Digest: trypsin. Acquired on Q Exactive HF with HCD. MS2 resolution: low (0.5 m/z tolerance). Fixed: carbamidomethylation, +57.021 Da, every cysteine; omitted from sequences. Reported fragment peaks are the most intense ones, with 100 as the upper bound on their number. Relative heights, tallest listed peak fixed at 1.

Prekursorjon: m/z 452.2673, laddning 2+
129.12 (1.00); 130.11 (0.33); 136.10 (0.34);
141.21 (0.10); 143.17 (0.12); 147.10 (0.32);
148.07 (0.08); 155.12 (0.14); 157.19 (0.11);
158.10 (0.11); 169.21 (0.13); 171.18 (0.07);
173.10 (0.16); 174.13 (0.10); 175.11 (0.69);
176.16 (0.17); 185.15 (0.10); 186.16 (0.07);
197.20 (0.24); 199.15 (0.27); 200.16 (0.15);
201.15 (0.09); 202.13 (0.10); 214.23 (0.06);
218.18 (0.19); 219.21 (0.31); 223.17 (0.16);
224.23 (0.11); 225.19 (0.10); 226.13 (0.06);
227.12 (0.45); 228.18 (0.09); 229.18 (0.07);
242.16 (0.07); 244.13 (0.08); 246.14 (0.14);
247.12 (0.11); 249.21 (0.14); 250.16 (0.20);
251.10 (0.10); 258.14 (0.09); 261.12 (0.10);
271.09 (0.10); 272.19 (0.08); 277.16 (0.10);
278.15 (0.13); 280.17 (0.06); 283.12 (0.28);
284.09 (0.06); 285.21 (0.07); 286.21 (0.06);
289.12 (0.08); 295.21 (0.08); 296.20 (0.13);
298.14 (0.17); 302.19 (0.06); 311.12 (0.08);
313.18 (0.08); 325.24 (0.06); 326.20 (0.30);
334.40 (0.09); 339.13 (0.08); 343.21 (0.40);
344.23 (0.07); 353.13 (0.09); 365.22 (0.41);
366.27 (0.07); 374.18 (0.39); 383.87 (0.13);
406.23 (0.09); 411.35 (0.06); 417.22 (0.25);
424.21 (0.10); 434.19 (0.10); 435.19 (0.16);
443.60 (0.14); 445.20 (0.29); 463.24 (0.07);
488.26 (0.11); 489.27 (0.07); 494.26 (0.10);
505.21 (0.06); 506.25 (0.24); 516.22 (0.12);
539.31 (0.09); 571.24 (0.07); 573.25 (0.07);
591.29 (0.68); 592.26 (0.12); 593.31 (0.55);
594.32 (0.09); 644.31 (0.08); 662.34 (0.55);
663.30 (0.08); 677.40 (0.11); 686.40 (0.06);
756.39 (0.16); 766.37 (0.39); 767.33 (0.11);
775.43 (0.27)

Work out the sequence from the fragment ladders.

Since the precursor at m/z 452.2673 has charge 2+, its neutral mass is 902.520 Da.

With water plus a proton (19.018) as the starting point, the y ladder from the C-terminus reads:
y1 147.10: +128.08 = K/Q
y2 218.18: +71.08 = A
y3 365.22: +147.04 = F
y4 494.26: +129.04 = E
y5 591.29: +97.03 = P
y6 662.34: +71.05 = A
y7 775.43: +113.09 = L/I
Between the last y ion and the whole peptide (MH+): 128.10 = K/Q

b series from the N-terminal end, starting value H+ (1.007):
b2 242.16: +241.15 = a gap that fits K/Q + L/I (order open)
b3 313.18: +71.02 = A
b5 539.31: +226.13 = a gap that fits E + P, or L/I + L/I (order open)
b6 686.40: +147.09 = F
Gap from the last b ion to MH+ - H2O: 199.12 = a gap that fits A + K/Q (order open)

The match is the peptide KLAPEFAK. Its calculated mass is 902.523 Da. The masses do not tell L from I or K from Q, so that choice is not read from the ladders.

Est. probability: 99%
Interpreted peaks:
  129.12 y1-H2O
  591.29 y5
  662.34 y6
  365.22 y3
  147.10 y1
  775.43 y7
  218.18 y2
  296.20 b3-NH3
  592.26 y5 isotope
  494.26 y4
  539.31 b5
  663.30 y6 isotope
  295.21 b3-H2O
  313.18 b3
  644.31 y6-H2O
  285.21 a3
  573.25 y5-H2O
  242.16 b2
  366.27 y3 isotope
  686.40 b6
  214.23 a2